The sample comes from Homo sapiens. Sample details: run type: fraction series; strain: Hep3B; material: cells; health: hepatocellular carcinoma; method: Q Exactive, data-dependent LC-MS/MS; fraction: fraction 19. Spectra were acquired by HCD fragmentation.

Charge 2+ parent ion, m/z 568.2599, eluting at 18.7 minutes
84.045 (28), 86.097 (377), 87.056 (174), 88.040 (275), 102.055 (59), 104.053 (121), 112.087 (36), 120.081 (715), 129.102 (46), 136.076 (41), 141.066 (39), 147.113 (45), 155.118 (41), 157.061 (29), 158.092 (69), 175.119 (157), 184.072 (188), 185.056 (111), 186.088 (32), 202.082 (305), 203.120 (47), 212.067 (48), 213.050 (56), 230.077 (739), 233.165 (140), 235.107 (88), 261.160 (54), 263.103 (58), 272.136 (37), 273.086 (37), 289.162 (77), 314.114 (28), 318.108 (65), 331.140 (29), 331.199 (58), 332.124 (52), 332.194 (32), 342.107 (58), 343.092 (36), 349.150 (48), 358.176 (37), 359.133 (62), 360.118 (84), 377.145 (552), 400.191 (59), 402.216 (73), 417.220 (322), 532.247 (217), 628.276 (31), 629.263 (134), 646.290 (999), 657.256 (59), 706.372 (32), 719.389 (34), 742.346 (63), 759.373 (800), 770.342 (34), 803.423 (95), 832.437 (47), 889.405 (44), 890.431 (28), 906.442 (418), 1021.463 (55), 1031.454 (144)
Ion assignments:
- 175.119: y1 +R
- 289.162: y2 +N
- 417.220: y3 +Q
- 532.247: y4 +D
- 646.290: y5 +N
- 759.373: y6 +L
- 906.442: y7 +F
- 1021.463: y8 +D
- 230.077: b2 +ND
- 377.145: b3 +F
- 158.092: y1-NH3
- 272.136: y2-NH3
- 400.191: y3-NH3
- 628.276: y5-H2O
- 629.263: y5-NH3
- 742.346: y6-NH3
- 212.067: b2-H2O
- 213.050: b2-NH3
- 359.133: b3-H2O
- 360.118: b3-NH3
- 87.056: a1
- 202.082: a2
- 349.150: a3
- 233.165: int. FL-CO
- 235.107: int. DF-CO
- 261.160: int. FL
- 263.103: int. DF
- 84.045: immonium Q-NH3
- 86.097: immonium L/I
- 88.040: immonium D
- 112.087: immonium R-NH3
- 120.081: immonium F
What it could be:
  NDFLNDQNR, secure, 99%
PTMs: none | Elemental formula: C46H70N16O18 | Calculated monoisotopic mass: 1134.5054 Da | Share of listed intensity explained: 80% | Protein: Hydroxymethylglutaryl-CoA synthase, cytoplasmic (HMGCS1, Q01581) | Protein positions: 281-289 | Organism: Homo sapiens | Measured neutral mass: 1134.505 Da | Order not shown by the fragments: none